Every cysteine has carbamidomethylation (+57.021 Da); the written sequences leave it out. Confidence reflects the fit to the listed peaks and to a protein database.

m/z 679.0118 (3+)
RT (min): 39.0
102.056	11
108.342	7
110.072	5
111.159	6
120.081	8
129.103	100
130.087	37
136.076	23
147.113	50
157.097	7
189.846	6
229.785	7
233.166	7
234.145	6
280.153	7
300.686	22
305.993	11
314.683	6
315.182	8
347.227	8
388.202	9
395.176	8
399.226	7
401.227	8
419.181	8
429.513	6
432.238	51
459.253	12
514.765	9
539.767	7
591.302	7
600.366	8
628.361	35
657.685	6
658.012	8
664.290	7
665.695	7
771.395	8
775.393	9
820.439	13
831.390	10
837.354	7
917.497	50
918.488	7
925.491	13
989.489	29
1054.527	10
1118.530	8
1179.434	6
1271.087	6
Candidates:
1. RFQPVM(+15.99)VDEPTKEDSIK	0.99
PTMs: oxidation on M6 | Monoisotopic mass: 2034.0092 Da | Backbone bonds with an ion: 9 of 16 | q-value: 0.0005 | Species: Clostridioides difficile | Measured neutral mass: 2034.014 Da
Identified fragments: immonium E (102.056), immonium F (120.081), y1-H2O (129.103), y1-NH3 (130.087), y1 (147.113), b5 2+ (314.683), y3 (347.227), b6 2+ (388.202), b3 (432.238), y8 2+ (459.253), y9-H2O 2+ (514.765), y5 (591.302), a5 (600.366), b5 (628.361), b6 (775.393), y7 (820.439), y8 (917.497), b8-CH4SO (925.491), b8 (989.489), b9 (1118.530)

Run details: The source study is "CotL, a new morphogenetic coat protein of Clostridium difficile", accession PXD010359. The analysed material came from Clostridioides difficile 630. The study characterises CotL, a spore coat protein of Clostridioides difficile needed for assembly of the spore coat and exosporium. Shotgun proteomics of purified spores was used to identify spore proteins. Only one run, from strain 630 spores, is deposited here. Conditions of this sample: strain: 630; material: spores; extract: total spore proteins, urea 8 M. The protein sample was treated with trypsin for digestion. Mass spectrometer Q Exactive HF, fragmentation HCD.